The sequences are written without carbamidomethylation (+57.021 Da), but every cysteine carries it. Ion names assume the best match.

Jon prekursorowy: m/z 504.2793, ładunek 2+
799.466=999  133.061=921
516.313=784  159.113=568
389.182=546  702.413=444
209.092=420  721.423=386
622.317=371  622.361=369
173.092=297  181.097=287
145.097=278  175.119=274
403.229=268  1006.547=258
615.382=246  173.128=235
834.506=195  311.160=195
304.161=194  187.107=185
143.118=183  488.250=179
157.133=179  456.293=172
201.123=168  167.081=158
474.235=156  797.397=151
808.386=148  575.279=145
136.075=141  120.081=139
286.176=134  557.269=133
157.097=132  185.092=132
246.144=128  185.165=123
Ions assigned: 175.119 [y1 +R], 304.161 [y2 +E], 403.229 [y3 +V], 516.313 [y4 +L], 615.382 [y5 +V], 702.413 [y6 +S], 799.466 [y7 +P], 209.092 [b2 +[-17.0265]-QP], 474.235 [b5-H2O], 181.097 [a2]
Putative IDs:
1) [-17.0265]-QPPSVLVER | near certain
Elemental formula: C45H74N12O14
Calculated monoisotopic mass: 1006.5447 Da
Error: -0.7 ppm
Intensity explained: 36%
Bond coverage: 7 of 8
Measured neutral mass: 1006.544 Da

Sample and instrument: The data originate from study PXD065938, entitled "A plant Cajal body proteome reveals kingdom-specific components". Species of origin: Nicotiana benthamiana. The sample: material: leaf nuclear fractions and isolated Cajal bodies; extract: fluorescence-activated sorted nuclei and particles, crosslink reversed; method: label-free, Orbitrap Exploris 480, top20 HCD; pooled peak list. The protease used was trypsin. These are deconvoluted peaks, so an ion of higher charge, the precursor included, can appear at its 1+ m/z.